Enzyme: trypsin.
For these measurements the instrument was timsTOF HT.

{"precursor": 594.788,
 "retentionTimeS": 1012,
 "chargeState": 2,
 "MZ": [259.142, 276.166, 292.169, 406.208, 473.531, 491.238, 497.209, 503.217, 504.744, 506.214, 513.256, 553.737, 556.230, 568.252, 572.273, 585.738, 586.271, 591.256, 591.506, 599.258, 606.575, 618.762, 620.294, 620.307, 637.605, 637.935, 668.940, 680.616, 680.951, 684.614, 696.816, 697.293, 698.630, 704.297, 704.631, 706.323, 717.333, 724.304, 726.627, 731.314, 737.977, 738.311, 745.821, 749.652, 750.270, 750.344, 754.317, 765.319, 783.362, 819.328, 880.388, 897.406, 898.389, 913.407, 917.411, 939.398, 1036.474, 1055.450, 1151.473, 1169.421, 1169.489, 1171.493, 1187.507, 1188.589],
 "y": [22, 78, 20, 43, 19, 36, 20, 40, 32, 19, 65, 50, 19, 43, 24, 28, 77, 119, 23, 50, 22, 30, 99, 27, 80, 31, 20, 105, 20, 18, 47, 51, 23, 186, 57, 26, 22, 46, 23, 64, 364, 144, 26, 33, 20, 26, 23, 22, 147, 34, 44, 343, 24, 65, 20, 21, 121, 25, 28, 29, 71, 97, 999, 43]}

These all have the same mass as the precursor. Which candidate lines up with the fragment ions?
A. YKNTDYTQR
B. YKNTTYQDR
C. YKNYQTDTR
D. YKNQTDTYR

It is C, YKNYQTDTR. Matched b and y fragment ions: 5 for A, 5 for B, 8 for C and 6 for D.

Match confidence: 99%
Matched peaks:
897.406  y7
783.362  y6
620.294  y5
276.166  y2
586.271  precursor-NH3²⁺
513.256  y8²⁺
913.407  b7
880.388  y7-NH3
406.208  b3
504.744  y8-NH3²⁺
259.142  y2-NH3
292.169  b2